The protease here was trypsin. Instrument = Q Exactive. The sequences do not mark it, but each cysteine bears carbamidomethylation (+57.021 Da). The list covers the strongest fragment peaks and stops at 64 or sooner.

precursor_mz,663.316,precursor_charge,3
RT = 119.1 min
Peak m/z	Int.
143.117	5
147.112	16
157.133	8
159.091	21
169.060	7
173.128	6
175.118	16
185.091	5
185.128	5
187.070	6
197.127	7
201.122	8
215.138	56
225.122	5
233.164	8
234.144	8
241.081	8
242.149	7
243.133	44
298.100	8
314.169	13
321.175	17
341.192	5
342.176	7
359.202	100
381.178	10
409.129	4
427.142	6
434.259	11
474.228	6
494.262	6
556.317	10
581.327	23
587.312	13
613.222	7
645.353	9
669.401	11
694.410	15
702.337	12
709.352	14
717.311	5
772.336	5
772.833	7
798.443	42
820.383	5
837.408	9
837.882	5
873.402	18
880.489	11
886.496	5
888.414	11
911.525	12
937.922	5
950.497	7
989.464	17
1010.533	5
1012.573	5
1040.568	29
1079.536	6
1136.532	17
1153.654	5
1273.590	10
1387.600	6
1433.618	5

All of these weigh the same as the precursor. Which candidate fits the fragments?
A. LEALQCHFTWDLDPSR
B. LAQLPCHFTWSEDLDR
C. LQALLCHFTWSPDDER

LEALQCHFTWDLDPSR, choice A. The number of matched b and y ions is 16 for A, 3 for B and 3 for C.

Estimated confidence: firm
Fragment matches: 175.118: y(1), 359.202: y(3), 474.228: y(4), 587.312: y(5), 702.337: y(6), 888.414: y(7), 989.464: y(8), 1136.532: y(9), 1273.590: y(10), 1433.618: y(11), 717.311: y(11) 2+, 837.882: y(13) 2+, 873.402: y(14) 2+, 937.922: y(15) 2+, 243.133: b(2), 314.169: b(3), 341.192: y(3)-H2O, 342.176: y(3)-NH3, 772.336: y(12)-H2O 2+, 772.833: y(12)-NH3 2+, 225.122: b(2)-H2O, 215.138: a(2), 157.133: internal AL-CO, 185.091: internal PS, 185.128: internal AL, 242.149: internal LQ, 159.091: imm W
Likely co-fragmented peptide: EGEEWIFLSSK [z=2] - 147.112: y(1), 187.070: b(2), 234.144: y(2), 321.175: y(3), 434.259: y(4), 581.327: y(5), 694.410: y(6), 880.489: y(7)